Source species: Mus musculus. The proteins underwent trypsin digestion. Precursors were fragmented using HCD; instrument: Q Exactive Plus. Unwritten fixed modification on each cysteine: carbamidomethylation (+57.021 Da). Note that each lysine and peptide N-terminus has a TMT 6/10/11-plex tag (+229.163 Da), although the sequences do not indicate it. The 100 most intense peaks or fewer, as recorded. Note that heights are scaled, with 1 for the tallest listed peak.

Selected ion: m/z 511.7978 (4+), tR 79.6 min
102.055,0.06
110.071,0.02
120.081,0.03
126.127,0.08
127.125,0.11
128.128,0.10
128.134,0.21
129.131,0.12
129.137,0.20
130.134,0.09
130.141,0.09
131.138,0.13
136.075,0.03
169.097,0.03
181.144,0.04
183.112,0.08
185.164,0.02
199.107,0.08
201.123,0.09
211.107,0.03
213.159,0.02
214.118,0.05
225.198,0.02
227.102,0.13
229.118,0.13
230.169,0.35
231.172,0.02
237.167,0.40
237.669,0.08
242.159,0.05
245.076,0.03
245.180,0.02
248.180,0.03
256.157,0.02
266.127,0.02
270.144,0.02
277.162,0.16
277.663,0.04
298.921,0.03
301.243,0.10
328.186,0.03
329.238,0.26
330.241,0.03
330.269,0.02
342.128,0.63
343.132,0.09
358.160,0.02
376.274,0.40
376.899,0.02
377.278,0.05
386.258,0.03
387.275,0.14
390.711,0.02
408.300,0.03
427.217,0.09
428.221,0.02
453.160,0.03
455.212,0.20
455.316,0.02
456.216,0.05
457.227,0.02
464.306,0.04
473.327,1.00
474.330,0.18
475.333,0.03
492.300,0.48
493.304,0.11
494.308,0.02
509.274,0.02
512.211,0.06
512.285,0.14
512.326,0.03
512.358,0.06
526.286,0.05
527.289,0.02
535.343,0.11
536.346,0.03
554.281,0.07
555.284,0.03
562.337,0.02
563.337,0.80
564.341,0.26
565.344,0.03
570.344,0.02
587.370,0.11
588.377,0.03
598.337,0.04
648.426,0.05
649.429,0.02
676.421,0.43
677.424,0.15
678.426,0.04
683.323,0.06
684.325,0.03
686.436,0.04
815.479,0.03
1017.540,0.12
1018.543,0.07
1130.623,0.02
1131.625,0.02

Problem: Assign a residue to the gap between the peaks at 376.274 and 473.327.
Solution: The separation is 97.053, consistent with proline (P) at residue mass 97.053.

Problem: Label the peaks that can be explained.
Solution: 376.27 (y1 +K), 473.33 (y2 +P), 237.17 (y2^2), 587.37 (y3 +N), 686.44 (y4 +V), 815.48 (y5 +E), 329.24 (b1 +V), 492.30 (b2 +Y), 563.34 (b3 +A), 676.42 (b4 +L), 1017.54 (b7 +PED), 1130.62 (b8 +L), 455.32 (y2-H2O), 570.34 (y3-NH3), 301.24 (a1), 464.31 (a2), 535.34 (a3), 648.43 (a4), 185.16 (internal LV-CO), 199.11 (internal PE-CO), 201.12 (internal DL-CO), 213.16 (internal LV), 214.12 (internal VN), 227.10 (internal PE), 229.12 (internal DL), 245.08 (internal ED), 328.19 (internal DLV), 342.13 (internal PED), 358.16 (internal EDL), 455.21 (internal LPED), 457.23 (internal EDLV), 554.28 (internal PEDLV), 683.32 (internal PEDLVE), 102.06 (immonium E), 136.08 (immonium Y), 230.17 (whole tag), 126.13 (reporter ion), 127.13 (reporter ion), 128.13 (reporter ion), 128.13 (reporter ion), 129.13 (reporter ion), 129.14 (reporter ion), 130.13 (reporter ion), 130.14 (reporter ion), 131.14 (reporter ion), 231.17 (whole tag iso1), 237.67 (y2^2 iso1), 330.24 (b1 iso1), 343.13 (internal PED iso1), 377.28 (y1 iso1), 456.22 (internal LPED iso1), 474.33 (y2 iso1), 475.33 (y2 iso2), 493.30 (b2 iso1), 494.31 (b2 iso2), 536.35 (a3 iso1), 555.28 (internal PEDLV iso1), 564.34 (b3 iso1), 565.34 (b3 iso2), 588.38 (y3 iso1), 649.43 (a4 iso1), 677.42 (b4 iso1), 678.43 (b4 iso2), 684.33 (internal PEDLVE iso1), 1018.54 (b7 iso1), 1131.63 (b8 iso1)

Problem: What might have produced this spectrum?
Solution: {"VYALPEDLVEVNPK": "99%"}

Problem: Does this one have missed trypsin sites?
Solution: None were missed.

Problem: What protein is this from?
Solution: Plastin-2 (Lcp1, Q61233), residues 597 to 610.